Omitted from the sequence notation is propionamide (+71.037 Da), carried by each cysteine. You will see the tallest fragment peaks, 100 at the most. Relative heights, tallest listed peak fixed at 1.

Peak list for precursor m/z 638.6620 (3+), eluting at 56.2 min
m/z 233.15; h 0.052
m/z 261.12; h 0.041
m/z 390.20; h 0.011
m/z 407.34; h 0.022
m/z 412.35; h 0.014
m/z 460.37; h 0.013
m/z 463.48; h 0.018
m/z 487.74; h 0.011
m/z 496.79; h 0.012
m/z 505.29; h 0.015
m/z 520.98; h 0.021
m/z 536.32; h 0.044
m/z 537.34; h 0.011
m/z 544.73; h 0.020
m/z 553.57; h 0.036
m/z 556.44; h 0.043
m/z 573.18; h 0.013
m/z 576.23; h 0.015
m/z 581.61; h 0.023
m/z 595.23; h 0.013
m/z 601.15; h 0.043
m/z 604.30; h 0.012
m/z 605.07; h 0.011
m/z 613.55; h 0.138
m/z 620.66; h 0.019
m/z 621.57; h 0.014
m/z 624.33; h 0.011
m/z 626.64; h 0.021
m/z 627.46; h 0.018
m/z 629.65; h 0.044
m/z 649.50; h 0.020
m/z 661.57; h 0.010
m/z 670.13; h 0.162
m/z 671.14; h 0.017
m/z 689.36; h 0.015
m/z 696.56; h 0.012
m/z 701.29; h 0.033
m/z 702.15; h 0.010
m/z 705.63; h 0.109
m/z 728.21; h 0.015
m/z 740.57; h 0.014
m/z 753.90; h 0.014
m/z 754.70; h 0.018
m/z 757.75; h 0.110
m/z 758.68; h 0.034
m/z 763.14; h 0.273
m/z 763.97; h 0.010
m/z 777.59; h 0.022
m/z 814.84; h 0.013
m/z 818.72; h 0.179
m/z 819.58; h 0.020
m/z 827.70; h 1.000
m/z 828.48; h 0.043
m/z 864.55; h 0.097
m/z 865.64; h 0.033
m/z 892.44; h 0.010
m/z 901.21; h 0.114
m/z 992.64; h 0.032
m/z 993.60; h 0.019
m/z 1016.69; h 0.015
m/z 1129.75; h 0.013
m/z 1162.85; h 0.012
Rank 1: LFEDALNADNHTLTLAR (very strong)
Chemical formula: C83H132N24O28; Intensity explained: 65%; Backbone bonds with an ion: 7 of 16; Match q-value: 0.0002; Neutral mass: 1912.964 Da; Residues the ladder does not order: N7-A8, D9-R17
Fragment ions:
520.98  y9²⁺
613.55  y11²⁺
670.13  y12²⁺
705.63  y13²⁺
763.14  y14²⁺
827.70  y15²⁺
901.21  y16²⁺
601.15  y16³⁺
261.12  b2
233.15  a2
818.72  y15-H2O²⁺ or y15-NH3²⁺

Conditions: The sample: run type: fraction series; organism: Methanosaeta and Candidatus Velamenicoccus archaeovorus (enrichment culture); material: cells; medium: methanogenic medium with limonene as carbon source; extract: 10 000 S pellet (10kS cells); fraction: gel slice 02. Proteins were cut into peptides with trypsin. Mass spectrometer LTQ Orbitrap Velos, fragmentation CID. Expect fragment mass errors of up to 0.5 m/z.